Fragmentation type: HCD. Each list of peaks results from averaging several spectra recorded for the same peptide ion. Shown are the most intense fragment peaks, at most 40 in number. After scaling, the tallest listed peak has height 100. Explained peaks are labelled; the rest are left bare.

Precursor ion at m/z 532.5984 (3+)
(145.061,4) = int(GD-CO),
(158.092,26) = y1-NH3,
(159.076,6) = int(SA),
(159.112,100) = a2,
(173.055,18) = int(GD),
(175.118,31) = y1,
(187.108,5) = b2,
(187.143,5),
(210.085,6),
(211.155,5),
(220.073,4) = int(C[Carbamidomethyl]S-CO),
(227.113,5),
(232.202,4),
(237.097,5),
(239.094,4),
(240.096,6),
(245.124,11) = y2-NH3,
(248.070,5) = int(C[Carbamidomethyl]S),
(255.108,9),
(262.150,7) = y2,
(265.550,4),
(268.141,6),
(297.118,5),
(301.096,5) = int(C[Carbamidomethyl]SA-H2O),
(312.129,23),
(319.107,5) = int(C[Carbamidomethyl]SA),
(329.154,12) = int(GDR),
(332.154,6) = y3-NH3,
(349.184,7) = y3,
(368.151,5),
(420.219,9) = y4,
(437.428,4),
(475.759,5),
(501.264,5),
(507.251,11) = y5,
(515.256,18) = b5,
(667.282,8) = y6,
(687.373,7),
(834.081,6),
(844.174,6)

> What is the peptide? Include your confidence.
* SVGDRVTITC[Carbamidomethyl]SASSR | 0.99

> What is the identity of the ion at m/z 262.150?
Identity of m/z 262.150: y2 - the last 2 residues (SR), charge 1+.

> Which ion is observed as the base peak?
The peak at m/z 159.112 belongs to a2, i.e. the first 2 residues (SV), charge 1+, minus CO.